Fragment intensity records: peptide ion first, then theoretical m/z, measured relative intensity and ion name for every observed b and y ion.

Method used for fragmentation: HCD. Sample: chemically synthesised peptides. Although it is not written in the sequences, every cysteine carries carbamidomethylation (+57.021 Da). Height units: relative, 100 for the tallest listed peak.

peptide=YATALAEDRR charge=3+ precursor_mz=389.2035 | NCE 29
[166.114, 8] y2++
[175.119, 58] y1
[223.627, 7] y3++
[235.108, 11] b2
[323.667, 5] y5++
[331.220, 21] y2
[380.209, 23] y6++
[415.728, 22] y7++
[466.251, 100] y8++
[501.770, 72] y9++

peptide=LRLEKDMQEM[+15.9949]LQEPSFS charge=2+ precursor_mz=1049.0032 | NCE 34
[253.118, 43] y2
[270.192, 12] b2
[340.150, 16] y3
[437.203, 100] y4
[512.319, 20] b4
[572.295, 7] b9++
[640.414, 14] b5
[645.813, 12] b10++
[702.355, 11] b11++
[755.441, 45] b6
[766.384, 13] b12++
[830.905, 9] b13++
[886.482, 10] b7
[1014.540, 27] b8
[1143.583, 34] b9
[1290.618, 10] b10
[1403.702, 12] b11
[1660.803, 18] b13

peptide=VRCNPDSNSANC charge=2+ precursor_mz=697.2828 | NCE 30
[179.048, 77] y1
[256.177, 7] b2
[293.091, 100] y2
[364.129, 11] y3
[451.161, 12] y4
[515.722, 29] b9++
[530.250, 48] b4
[551.241, 9] b10++
[608.262, 9] b11++
[742.330, 34] b6
[829.362, 22] b7
[864.315, 19] y8
[943.405, 33] b8
[1030.437, 51] b9
[1101.474, 75] b10
[1215.517, 46] b11

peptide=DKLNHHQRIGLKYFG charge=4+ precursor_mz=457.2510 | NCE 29
[223.108, 26] y2
[244.129, 5] b2
[304.661, 5] b5++
[406.896, 58] y10+++
[452.583, 21] y11+++
[471.256, 11] b4
[480.944, 11] b12+++
[490.597, 16] y12+++
[528.292, 100] y13+++
[535.299, 11] b13+++
[541.311, 32] y9++
[570.990, 11] y14+++
[608.315, 16] b5
[609.841, 32] y10++
[678.370, 5] y11++
[720.913, 11] b12++

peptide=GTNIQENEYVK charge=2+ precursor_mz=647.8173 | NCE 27
[147.113, 19] y1
[159.076, 9] b2
[246.181, 10] y2
[273.119, 47] b3
[386.203, 20] b4
[409.245, 12] y3
[455.219, 4] y7++
[511.761, 5] y8++
[514.262, 2] b5
[538.287, 6] y4
[568.783, 5] y9++
[619.307, 1] y10++
[643.305, 2] b6
[652.330, 20] y5
[781.373, 52] y6
[886.390, 1] b8
[909.431, 100] y7
[1022.515, 25] y8
[1049.453, 1] b9
[1136.558, 10] y9
[1148.522, 1] b10

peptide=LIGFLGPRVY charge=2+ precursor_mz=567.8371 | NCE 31
[182.081, 13] y1
[227.175, 28] b2
[284.197, 17] b3
[352.708, 2] y6++
[431.265, 10] b4
[511.295, 1] y9++
[534.303, 10] y4
[591.325, 47] y5
[704.409, 32] y6
[851.477, 8] y7
[908.499, 100] y8
[1021.583, 6] y9

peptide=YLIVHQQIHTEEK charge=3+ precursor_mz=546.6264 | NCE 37
[147.113, 21] y1
[203.103, 3] y3++
[276.155, 30] y2
[277.155, 71] b2
[322.156, 3] y5++
[390.239, 8] b3
[405.198, 11] y3
[506.246, 36] y4
[506.757, 4] y8++
[575.286, 100] y9++
[624.820, 28] y10++
[643.305, 41] y5
[681.362, 20] y11++
[681.862, 8] b11++
[737.904, 9] y12++
[754.425, 3] b6
[756.389, 15] y6
[882.483, 4] b7
[884.447, 20] y7
[1012.506, 28] y8
[1149.565, 14] y9
[1248.633, 4] y10

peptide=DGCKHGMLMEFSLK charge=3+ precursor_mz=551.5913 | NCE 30
[147.113, 66] y1
[173.056, 8] b2
[260.197, 21] y2
[299.624, 15] b5++
[328.134, 39] b6++
[333.086, 8] b3
[347.229, 19] y3
[377.694, 9] y6++
[393.655, 39] b7++
[434.236, 8] y7++
[450.197, 43] b8++
[494.297, 39] y4
[515.717, 14] b9++
[580.238, 41] b10++
[596.796, 12] y10++
[623.340, 67] y5
[653.773, 8] b11++
[655.262, 12] b6
[660.844, 7] y11++
[697.289, 14] b12++
[740.859, 18] y12++
[753.831, 5] b13++
[754.380, 100] y6
[769.370, 33] y13++
[786.302, 20] b7
[867.464, 45] y7
[899.386, 10] b8
[998.505, 4] y8
[1055.526, 14] y9

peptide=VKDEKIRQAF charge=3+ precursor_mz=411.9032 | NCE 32
[166.086, 100] y1
[228.171, 7] b2
[237.123, 3] y2
[343.198, 2] b3
[435.264, 11] b7++
[472.240, 3] b4
[499.293, 16] b8++
[503.769, 10] y8++
[521.283, 19] y4
[534.812, 7] b9++
[600.335, 2] b5
[634.367, 10] y5

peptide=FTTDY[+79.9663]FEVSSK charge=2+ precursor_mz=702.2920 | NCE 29
[147.113, 6] y1
[234.145, 11] y2
[249.123, 31] b2
[321.177, 40] y3
[420.245, 19] y4
[465.198, 4] b4
[527.710, 6] y8++
[549.288, 12] y5
[578.234, 48] y9++
[628.758, 13] y10++
[696.356, 24] y6
[708.228, 4] b5
[939.386, 29] y7
[984.339, 2] b7
[1054.413, 46] y8
[1083.407, 2] b8
[1155.461, 100] y9
[1256.508, 18] y10

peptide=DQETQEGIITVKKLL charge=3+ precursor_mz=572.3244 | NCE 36
[132.102, 40] y1
[187.144, 6] y3++
[244.093, 100] b2
[245.186, 16] y2
[300.726, 1] y5++
[351.250, 14] y6++
[373.135, 18] b3
[373.281, 26] y3
[407.792, 20] y7++
[464.334, 2] y8++
[474.183, 3] b4
[492.844, 16] y9++
[501.376, 27] y4
[557.366, 18] y10++
[600.444, 11] y5
[621.395, 12] y11++
[671.919, 33] y12++
[701.492, 29] y6
[736.440, 26] y13++
[788.306, 3] b7
[814.576, 21] y7
[927.660, 2] y8
[984.682, 8] y9
[1113.724, 6] y10

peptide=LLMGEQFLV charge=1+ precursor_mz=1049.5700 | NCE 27
[227.175, 7] b2
[231.170, 2] y2
[358.216, 3] b3
[378.239, 2] y3
[415.237, 4] b4
[506.297, 15] y4
[544.280, 15] b5
[635.340, 1] y5
[672.339, 40] b6
[692.361, 4] y6
[819.407, 100] b7
[823.402, 19] y7
[932.491, 51] b8
[936.486, 2] y8

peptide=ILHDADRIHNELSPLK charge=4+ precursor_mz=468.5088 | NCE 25
[147.113, 6] y1
[222.644, 1] y4++
[227.175, 6] b2
[357.250, 6] y3
[364.234, 2] b3
[395.876, 3] b10+++
[400.729, 1] y7++
[438.890, 14] b11+++
[444.282, 11] y4
[464.925, 3] y12+++
[469.259, 9] y8++
[476.585, 3] b12+++
[479.261, 1] b4
[503.267, 4] y13+++
[505.595, 5] b13+++
[536.288, 4] b9++
[537.946, 3] b14+++
[548.953, 100] y14+++
[557.366, 8] y5
[586.648, 41] y15+++
[593.310, 2] b10++
[657.831, 11] b11++
[686.408, 2] y6
[696.883, 3] y12++
[714.373, 1] b12++
[754.397, 11] y13++
[757.889, 6] b13++
[800.451, 1] y7

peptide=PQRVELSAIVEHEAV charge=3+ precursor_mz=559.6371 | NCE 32
[118.086, 41] y1
[189.123, 20] y2
[191.614, 6] b3++
[226.119, 6] b2
[305.669, 87] b5++
[342.172, 5] y6++
[362.211, 52] b6++
[382.220, 10] b3
[398.714, 9] y7++
[405.727, 67] b7++
[441.246, 61] b8++
[455.225, 51] y4
[481.288, 8] b4
[497.788, 25] b9++
[547.322, 17] b10++
[584.267, 34] y5
[610.331, 77] b5
[611.843, 22] b11++
[648.346, 23] y12++
[680.373, 22] b12++
[683.336, 89] y6
[723.415, 40] b6
[726.396, 6] y13++
[744.894, 17] b13++
[780.412, 18] b14++
[790.426, 14] y14++
[796.420, 37] y7
[810.447, 30] b7
[867.457, 20] y8
[881.484, 100] b8
[954.489, 18] y9
[994.568, 23] b9
[1093.636, 3] b10
[1222.679, 14] b11